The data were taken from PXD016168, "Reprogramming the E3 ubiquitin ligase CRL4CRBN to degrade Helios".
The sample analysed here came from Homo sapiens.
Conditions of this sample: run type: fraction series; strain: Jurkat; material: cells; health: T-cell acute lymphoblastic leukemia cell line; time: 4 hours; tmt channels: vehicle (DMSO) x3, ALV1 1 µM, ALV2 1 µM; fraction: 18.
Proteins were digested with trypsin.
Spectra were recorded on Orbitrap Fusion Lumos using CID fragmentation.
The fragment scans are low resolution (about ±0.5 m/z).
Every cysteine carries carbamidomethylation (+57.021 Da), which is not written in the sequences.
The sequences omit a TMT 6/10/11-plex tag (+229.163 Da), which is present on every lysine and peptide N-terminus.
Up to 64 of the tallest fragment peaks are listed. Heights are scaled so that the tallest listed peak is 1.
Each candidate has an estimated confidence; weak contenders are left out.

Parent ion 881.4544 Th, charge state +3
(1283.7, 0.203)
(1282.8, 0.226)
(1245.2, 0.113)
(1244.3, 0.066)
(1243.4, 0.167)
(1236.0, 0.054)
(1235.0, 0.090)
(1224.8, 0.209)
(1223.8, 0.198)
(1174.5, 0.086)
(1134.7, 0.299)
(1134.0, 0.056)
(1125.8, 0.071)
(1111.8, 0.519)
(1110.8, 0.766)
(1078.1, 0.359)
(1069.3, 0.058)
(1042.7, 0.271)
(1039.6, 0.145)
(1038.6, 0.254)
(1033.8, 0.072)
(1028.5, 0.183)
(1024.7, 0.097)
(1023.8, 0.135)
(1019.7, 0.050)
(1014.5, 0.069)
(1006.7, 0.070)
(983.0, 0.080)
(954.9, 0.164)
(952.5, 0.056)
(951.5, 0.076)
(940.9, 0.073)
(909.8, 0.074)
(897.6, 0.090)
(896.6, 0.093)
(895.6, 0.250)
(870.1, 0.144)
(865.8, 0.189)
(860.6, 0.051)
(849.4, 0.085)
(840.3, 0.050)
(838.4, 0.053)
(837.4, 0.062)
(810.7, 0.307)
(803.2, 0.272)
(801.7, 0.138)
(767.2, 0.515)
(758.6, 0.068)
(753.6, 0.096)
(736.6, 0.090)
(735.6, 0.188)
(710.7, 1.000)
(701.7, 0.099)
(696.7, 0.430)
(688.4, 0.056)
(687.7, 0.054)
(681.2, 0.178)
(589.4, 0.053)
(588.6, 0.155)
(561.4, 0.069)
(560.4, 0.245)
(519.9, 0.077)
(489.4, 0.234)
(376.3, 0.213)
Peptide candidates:
- NTDYNNSPFHISQCFVLK	99%
Modifications: only the fixed ones; Formula: C113[13C]8H182N28[15N]2O34S; Monoisotopic mass: 2641.3365 Da; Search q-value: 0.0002; Neutral mass: 2641.341 Da; Stretches of unproven order: N1-D3, Y4-N5, P8-F9
Annotated peaks: b10++ at 710.7, y7+ at 1110.8, y7+ 13C at 1111.8, b11++ at 767.2, b12++ at 810.7, y11++ at 803.2, b7+ at 1038.6, y5+ at 895.6, b3+ at 560.4, y2+ at 489.4, b9+ at 1282.8, y1+ at 376.3, b9+ 13C at 1283.7, y8+ at 1223.8, y4+ at 735.6, y9++ at 681.2, b14++ at 954.9, y3+ at 588.6, b7+ 13C at 1039.6, y6+ at 1023.8, y6+ 13C at 1024.7, y5+ 13C at 896.6, y4+ 13C at 736.6, b6+ at 951.5, y6-NH3+ at 1006.7, b3+ 13C at 561.4, b5+ at 837.4, b6+ 13C at 952.5, b17++ at 1134.0, y3+ 13C at 589.4